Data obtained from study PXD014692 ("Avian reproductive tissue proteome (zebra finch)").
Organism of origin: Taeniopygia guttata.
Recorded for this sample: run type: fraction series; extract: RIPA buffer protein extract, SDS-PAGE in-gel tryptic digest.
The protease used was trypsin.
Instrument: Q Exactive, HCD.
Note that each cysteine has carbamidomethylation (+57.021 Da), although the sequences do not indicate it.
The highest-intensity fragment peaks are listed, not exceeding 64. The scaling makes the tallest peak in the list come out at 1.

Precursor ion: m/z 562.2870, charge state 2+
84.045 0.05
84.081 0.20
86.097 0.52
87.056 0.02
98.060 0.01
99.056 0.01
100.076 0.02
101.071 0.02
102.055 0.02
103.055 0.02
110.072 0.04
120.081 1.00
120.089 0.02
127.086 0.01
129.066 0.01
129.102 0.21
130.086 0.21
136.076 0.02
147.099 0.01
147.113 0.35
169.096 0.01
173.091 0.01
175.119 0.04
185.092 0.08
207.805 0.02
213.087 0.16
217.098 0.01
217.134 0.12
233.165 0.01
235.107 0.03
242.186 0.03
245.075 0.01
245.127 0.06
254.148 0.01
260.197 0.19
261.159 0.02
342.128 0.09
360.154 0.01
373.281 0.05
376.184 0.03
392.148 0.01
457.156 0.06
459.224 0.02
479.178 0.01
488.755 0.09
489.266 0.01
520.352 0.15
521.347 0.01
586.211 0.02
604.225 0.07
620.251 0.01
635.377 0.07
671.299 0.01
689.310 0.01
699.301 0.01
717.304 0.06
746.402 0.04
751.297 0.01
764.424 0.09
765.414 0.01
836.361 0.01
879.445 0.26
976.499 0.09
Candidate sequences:
* FPDEN(+0.98)FILK	0.99
Theoretical neutral mass: 1122.5597 Da
Bond coverage: 8 of 8
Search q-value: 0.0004
Peak annotations:
147.113: y1
260.197: y2
373.281: y3
520.352: y4
635.377: y5
764.424: y6
879.445: y7
976.499: y8
488.755: y8²⁺
245.127: b2
360.154: b3
604.225: b5
751.297: b6
129.102: y1-H2O
130.086: y1-NH3
242.186: y2-H2O
746.402: y6-H2O
586.211: b5-H2O
217.134: a2
185.092: int. PD-CO
213.087: int. PD
233.165: int. FI-CO
245.075: int. DE
261.159: int. FI
342.128: int. PDE
376.184: int. N(+0.98)FI
392.148: int. EN(+0.98)F
457.156: int. PDEN(+0.98)
717.304: int. PDEN(+0.98)FI
84.045: immonium E-H2O
84.081: immonium K-NH3
86.097: immonium L/I
102.055: immonium E
120.081: immonium F